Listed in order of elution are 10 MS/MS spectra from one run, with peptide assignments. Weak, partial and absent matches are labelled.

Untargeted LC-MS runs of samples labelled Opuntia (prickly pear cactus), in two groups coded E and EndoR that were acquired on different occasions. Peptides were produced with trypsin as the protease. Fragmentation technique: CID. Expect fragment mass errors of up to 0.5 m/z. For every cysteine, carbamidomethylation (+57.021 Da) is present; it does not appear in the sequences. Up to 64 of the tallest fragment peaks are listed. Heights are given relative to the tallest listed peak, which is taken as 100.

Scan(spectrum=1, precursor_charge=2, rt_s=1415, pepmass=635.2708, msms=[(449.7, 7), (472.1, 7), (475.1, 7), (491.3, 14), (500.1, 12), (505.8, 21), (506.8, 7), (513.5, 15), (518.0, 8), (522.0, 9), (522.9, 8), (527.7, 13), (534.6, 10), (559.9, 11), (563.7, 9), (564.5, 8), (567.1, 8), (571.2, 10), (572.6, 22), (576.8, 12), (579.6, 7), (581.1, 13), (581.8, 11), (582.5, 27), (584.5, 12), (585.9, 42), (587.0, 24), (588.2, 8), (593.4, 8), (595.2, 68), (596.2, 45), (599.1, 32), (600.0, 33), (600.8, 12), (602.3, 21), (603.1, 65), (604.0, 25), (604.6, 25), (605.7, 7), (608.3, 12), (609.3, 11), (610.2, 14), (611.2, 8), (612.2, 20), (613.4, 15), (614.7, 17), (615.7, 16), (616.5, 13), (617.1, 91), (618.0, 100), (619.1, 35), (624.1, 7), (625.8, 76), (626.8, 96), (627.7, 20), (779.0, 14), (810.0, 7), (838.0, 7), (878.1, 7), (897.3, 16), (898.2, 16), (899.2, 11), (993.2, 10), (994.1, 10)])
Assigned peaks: b4 = 491.3
Suggested sequence: M[Oxidation]EDVM[Oxidation]NEEIK (good)
PTMs: oxidation on M1 and oxidation on M5
Elemental formula: C50H84N12O22S2
Mass error: +0.5 ppm
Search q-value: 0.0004

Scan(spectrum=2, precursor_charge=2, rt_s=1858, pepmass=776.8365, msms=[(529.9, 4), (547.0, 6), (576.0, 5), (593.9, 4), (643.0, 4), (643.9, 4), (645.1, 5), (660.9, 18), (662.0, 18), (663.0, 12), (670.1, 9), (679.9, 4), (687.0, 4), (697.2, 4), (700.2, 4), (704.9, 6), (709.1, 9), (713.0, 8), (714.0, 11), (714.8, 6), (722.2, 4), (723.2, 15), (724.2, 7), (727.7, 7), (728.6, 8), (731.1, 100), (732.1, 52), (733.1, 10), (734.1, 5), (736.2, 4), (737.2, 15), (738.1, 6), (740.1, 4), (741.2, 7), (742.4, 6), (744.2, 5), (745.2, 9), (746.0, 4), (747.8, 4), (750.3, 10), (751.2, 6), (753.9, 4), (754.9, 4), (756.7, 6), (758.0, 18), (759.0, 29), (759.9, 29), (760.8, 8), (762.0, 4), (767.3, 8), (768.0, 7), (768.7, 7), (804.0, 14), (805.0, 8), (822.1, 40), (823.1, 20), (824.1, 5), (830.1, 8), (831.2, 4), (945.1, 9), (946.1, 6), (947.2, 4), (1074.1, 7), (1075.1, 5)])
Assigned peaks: y6 = 731.1, y6 13C = 732.1, b7 = 822.1, b7 13C = 823.1, b6 = 723.2, b7-18 = 804.0, y8 = 945.1, y7 = 830.1, b7-18 13C = 805.0, b6 13C = 724.2, y8 13C = 946.1, y7 13C = 831.2
Suggested sequence: IDSYEDVPENDEK (good)
PTMs: none
Elemental formula: C65H97N15O29
Mass error: +0.5 ppm
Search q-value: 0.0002

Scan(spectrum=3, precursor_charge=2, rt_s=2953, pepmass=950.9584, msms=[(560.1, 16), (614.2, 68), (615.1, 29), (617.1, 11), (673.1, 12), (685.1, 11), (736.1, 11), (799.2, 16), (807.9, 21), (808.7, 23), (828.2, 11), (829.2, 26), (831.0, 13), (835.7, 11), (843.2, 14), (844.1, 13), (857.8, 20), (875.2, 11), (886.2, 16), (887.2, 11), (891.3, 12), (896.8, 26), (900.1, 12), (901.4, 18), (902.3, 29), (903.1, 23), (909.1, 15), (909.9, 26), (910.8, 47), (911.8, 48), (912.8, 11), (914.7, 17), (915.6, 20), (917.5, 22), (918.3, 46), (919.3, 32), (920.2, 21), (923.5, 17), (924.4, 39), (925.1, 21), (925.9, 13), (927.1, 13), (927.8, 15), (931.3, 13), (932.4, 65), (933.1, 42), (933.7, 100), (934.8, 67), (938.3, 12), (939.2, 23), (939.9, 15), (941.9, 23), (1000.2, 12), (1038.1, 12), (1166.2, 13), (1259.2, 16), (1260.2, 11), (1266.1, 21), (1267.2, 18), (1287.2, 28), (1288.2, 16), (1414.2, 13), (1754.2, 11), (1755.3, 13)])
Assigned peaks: y14^2 = 808.7, prec-18^2 = 941.9, y15^2 = 857.8, y8-18 = 891.3
Suggested sequence: SVVTTFTQQDM[Oxidation]CGAIVK (tentative)

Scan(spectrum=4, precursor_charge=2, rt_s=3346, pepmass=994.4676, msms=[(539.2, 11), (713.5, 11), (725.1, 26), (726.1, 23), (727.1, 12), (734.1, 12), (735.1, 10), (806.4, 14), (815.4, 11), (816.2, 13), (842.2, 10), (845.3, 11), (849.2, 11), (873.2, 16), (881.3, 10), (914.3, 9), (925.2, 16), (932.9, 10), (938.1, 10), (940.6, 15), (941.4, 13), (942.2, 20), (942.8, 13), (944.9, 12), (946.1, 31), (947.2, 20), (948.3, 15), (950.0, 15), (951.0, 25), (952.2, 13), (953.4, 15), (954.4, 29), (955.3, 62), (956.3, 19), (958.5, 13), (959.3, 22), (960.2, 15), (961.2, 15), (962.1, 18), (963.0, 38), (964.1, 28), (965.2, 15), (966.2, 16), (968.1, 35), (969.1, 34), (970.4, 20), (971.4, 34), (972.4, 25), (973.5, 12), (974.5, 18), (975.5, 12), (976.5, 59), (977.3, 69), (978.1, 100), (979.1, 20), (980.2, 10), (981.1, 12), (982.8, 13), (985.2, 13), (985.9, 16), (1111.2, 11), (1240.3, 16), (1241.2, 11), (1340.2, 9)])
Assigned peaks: y5 = 725.1, y10 = 1240.3, y7 = 925.2, y15^2 = 873.2, prec-18^2 = 985.2, y9 = 1111.2, y10 13C = 1241.2, y4 = 539.2
Suggested sequence: NQDGYAVEADSLWLHNR (good)
PTMs: none
Elemental formula: C86H126N26O29
Mass error: +1.1 ppm
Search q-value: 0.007

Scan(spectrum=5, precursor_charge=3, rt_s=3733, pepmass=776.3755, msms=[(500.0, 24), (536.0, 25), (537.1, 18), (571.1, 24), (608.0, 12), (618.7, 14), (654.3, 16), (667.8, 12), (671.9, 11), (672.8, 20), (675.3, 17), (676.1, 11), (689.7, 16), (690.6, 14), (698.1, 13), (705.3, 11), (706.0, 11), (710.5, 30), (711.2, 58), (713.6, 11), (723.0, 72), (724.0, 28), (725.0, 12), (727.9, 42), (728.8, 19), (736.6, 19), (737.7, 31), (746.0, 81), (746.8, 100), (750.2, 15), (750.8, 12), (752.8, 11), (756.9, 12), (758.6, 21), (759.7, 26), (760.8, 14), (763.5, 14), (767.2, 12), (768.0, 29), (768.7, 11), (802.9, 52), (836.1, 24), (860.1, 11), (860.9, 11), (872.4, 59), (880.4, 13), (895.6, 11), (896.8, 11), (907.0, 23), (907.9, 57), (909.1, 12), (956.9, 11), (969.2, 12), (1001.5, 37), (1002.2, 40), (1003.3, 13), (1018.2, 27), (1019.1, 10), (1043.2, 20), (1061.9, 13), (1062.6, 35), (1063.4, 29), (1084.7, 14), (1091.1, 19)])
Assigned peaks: b14^2 = 746.8, y7 = 723.0, b15^2 = 802.9, b20^2 = 1062.6, y14^2 or b13^2 = 710.5, y7 13C = 724.0, y8 = 836.1, y9 or b8 = 907.0, b21^2 or y11 = 1091.1, b12^2 or y13^2 = 675.3, b11^2 = 618.7, b18^2 = 969.2, y6 = 608.0, b17^2 = 895.6, b16^2 = 860.1
Suggested sequence: LADLVEEHAEELAALDAM[Oxidation]DAGK (good)
PTMs: oxidation on M18
Elemental formula: C98H159N25O38S
Mass error: +2.1 ppm
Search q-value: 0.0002

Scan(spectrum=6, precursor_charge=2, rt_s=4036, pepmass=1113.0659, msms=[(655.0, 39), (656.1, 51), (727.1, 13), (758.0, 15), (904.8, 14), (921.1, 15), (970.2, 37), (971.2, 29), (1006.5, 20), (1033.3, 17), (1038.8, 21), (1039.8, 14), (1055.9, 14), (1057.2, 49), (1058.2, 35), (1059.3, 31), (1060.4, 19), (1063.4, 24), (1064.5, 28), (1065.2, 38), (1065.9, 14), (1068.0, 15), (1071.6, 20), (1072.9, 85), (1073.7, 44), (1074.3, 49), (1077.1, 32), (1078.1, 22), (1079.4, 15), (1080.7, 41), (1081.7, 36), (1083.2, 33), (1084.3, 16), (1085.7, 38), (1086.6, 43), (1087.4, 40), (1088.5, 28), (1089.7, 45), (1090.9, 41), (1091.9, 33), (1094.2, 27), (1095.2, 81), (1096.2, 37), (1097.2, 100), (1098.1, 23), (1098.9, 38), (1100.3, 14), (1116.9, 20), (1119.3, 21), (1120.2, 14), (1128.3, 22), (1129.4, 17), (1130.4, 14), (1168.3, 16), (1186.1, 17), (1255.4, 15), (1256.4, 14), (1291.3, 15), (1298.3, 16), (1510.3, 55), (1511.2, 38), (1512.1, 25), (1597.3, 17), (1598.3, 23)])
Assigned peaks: y13 = 1510.3, y9 = 1057.2, y13 13C = 1511.2, y8 = 970.2, y9 13C = 1058.2, y8 13C = 971.2, y10 = 1186.1, b11 = 1168.3, b12 = 1255.4, y6 = 758.0, b12 13C = 1256.4
Suggested sequence: IVDQATSPNLESPDWGLNLR (good)
PTMs: none
Elemental formula: C97H153N27O33
Mass error: +2.2 ppm
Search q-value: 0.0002

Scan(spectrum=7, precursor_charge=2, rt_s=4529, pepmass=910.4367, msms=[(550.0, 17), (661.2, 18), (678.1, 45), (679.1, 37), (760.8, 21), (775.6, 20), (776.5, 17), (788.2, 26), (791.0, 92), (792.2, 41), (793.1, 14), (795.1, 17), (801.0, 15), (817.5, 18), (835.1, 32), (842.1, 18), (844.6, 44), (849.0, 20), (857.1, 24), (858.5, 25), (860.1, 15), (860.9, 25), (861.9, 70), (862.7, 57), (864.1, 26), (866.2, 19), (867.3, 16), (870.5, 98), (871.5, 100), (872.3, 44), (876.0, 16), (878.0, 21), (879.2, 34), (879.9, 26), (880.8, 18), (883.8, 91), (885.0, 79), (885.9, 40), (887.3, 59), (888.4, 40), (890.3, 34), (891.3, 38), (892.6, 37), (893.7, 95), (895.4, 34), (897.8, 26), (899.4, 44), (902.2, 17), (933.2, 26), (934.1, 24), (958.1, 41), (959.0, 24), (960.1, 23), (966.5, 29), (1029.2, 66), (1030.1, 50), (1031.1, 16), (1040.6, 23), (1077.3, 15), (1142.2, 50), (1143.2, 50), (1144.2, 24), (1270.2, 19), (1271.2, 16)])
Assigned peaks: y7 = 791.0, b10 = 1029.2, b8 = 887.3, b10 13C = 1030.1, b11 = 1142.2, y6 = 678.1, b9 = 958.1, y7 13C = 792.2, b8 13C = 888.4, y9 = 933.2, b9 13C = 959.0, b12 = 1270.2, y5 = 550.0, b12 13C = 1271.2
Suggested sequence: ISAEEDELAALQAEM[Oxidation]AL (good)
PTMs: oxidation on M15
Elemental formula: C76H126N18O31S
Mass error: +1.7 ppm
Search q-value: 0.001

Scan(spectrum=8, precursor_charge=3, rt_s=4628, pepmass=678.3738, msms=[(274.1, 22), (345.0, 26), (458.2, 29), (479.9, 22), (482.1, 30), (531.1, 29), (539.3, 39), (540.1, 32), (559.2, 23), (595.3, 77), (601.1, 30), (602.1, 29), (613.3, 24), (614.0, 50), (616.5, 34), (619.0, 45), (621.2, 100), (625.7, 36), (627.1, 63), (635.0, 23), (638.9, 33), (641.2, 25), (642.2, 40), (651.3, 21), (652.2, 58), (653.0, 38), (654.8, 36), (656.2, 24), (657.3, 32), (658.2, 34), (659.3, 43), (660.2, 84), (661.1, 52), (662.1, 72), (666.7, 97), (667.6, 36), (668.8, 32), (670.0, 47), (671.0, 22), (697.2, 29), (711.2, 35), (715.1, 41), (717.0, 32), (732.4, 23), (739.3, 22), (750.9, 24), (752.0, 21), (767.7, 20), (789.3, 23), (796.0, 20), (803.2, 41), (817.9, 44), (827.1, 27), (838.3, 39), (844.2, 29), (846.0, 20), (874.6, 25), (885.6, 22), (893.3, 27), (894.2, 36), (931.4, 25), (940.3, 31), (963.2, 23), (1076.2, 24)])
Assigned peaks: b13^2 = 660.2, b6 or b12^2 = 595.3, b17^2 = 838.3, b14^2 = 717.0, y17-18^2 or b9-18 = 874.6, b18-18^2 = 885.6
Suggested sequence: IGPTEPSPLAILENANGLAR (good)
PTMs: none
Elemental formula: C89H149N25O29
Mass error: +2.1 ppm
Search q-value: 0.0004

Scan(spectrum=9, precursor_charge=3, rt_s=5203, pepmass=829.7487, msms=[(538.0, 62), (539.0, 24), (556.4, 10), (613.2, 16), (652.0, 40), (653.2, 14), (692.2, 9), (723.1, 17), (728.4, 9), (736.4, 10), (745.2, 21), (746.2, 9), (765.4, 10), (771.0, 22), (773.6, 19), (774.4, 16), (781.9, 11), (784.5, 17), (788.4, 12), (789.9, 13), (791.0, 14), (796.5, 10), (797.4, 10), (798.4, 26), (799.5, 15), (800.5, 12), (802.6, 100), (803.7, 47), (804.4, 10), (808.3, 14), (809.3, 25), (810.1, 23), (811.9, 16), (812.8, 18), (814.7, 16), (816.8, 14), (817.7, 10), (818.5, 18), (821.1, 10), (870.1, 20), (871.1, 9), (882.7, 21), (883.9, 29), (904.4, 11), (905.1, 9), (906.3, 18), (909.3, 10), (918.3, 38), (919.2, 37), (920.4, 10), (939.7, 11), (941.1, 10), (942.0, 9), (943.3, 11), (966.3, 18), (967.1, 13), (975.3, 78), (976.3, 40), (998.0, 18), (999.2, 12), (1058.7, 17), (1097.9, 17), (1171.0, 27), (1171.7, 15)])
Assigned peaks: b19^2 = 975.3, y4 = 538.0, y5 = 652.0, b18^2 = 918.3, b22^2 = 1171.0, b16^2 = 809.3, y4 13C = 539.0, b14^2 = 745.2, b17^2 = 882.7, y7 = 870.1, y6 = 723.1, y5 13C = 653.2, b8 = 821.1, y8 or y17^2 = 941.1, y7 13C = 871.1
Suggested sequence: SGLDPHTLLDVLDLGAM[Oxidation]ANPM[Oxidation]FK (firm)
PTMs: oxidation on M17 and oxidation on M21
Elemental formula: C109H175N27O35S2
Mass error: +2.3 ppm
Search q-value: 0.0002

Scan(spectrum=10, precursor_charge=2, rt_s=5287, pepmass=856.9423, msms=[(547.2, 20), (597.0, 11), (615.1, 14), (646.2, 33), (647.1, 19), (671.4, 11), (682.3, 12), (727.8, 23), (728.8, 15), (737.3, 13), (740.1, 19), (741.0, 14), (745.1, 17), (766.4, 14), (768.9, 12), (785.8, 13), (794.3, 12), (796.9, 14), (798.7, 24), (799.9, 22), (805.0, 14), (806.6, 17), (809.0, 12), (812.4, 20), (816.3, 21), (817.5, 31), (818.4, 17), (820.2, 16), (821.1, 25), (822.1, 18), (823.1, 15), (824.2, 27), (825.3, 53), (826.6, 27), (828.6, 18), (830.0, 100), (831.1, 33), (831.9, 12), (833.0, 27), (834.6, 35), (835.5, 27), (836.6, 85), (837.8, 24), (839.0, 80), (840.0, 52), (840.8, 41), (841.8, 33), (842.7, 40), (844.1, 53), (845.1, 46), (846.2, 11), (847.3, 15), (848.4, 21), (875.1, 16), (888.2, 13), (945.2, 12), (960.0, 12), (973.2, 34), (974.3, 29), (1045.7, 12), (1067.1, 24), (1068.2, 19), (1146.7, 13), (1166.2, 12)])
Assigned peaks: y9 = 973.2, y6 = 646.2, y14^2 = 727.8, y5 = 547.2, b7 = 740.1, y6 13C = 647.1, y7 = 745.1, b11 = 1166.2
Suggested sequence: [Gln->pyro-Glu]-QM[Oxidation]LGPDVDLVVADITK (good)
PTMs: cyclisation to pyroglutamate on the N-terminus and oxidation on M2
Elemental formula: C75H125N17O26S
Mass error: -0.1 ppm
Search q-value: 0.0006